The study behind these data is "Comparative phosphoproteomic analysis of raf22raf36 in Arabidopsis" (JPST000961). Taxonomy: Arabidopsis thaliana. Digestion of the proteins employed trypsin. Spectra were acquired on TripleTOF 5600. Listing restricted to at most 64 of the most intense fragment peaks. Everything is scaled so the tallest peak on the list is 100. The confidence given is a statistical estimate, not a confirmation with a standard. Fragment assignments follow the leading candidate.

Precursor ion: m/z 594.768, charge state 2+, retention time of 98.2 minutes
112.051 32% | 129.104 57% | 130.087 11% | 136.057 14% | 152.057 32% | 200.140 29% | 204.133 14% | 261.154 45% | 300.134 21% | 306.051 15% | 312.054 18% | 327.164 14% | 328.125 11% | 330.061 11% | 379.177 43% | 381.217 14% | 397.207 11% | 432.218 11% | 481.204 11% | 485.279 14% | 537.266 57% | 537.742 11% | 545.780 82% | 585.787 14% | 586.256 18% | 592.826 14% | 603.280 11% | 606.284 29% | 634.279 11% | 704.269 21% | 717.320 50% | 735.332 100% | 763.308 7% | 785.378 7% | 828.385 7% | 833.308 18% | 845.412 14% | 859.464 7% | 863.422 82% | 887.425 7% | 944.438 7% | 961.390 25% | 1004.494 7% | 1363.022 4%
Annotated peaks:
* 204.133 = y2 +GK
* 261.154 = y3 +G
* 537.266 = y5 +FE
* 704.269 = y6 +S(ph)
* 833.308 = y7 +E
* 961.390 = y8 +K
* 481.204 = y8^2+
* 537.742 = y9^2+ +L
* 485.279 = b4
* 130.087 = y1-17
* 606.284 = y6-98
* 735.332 = y7-98
* 863.422 = y8-98
* 432.218 = y8-98^2+
* 887.425 = b8-98
* 944.438 = b9-98
* 200.140 = a2
* 545.780 = parent-98^2+
* 586.256 = parent-17^2+
Candidates, best first:
  NLKES(ph)FEGGK (secure)
Share of listed intensity explained: 57%
Bond coverage: 7 of 9
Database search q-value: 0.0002
Neutral mass: 1187.521 Da
Order not shown by the fragments: F6-E7, G9-K10